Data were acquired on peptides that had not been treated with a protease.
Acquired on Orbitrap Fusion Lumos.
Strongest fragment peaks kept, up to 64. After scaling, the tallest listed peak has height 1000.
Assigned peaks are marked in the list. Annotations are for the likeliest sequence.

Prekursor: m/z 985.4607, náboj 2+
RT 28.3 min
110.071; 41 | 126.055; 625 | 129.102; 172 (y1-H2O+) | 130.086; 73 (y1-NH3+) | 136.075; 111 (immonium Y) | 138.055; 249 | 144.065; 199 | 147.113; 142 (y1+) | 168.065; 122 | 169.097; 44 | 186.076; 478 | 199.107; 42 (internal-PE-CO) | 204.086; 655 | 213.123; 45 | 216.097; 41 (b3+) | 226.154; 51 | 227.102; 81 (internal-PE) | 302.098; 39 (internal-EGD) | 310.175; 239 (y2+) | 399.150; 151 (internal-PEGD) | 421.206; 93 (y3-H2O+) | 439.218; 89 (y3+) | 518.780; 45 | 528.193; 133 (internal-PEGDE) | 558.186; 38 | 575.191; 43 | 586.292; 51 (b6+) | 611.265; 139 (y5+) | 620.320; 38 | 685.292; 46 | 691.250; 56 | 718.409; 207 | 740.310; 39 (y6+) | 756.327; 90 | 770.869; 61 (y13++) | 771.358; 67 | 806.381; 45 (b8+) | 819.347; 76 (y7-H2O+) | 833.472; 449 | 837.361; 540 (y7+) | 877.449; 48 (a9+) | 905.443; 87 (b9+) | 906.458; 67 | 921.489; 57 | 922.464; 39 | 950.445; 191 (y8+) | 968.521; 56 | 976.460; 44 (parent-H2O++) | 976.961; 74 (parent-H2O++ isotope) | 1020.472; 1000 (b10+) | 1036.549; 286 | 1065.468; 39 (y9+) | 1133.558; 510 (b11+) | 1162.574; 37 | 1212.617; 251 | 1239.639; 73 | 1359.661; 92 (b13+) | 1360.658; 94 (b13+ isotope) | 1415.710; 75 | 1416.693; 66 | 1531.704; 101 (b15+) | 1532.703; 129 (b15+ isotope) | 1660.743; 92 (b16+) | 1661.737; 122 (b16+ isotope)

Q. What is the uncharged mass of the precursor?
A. Neutral mass: 1968.907 Da; formula: (m/z − 1.00728) × 2.

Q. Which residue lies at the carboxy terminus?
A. Lysine (K)

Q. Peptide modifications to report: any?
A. The answer is no.

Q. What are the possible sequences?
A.
1. SGAVDRGYVDIPEGDEYK, 0.99

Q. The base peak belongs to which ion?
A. That's b10+ at m/z 1020.472, in other words the first 10 residues (SGAVDRGYVD), charge 1+.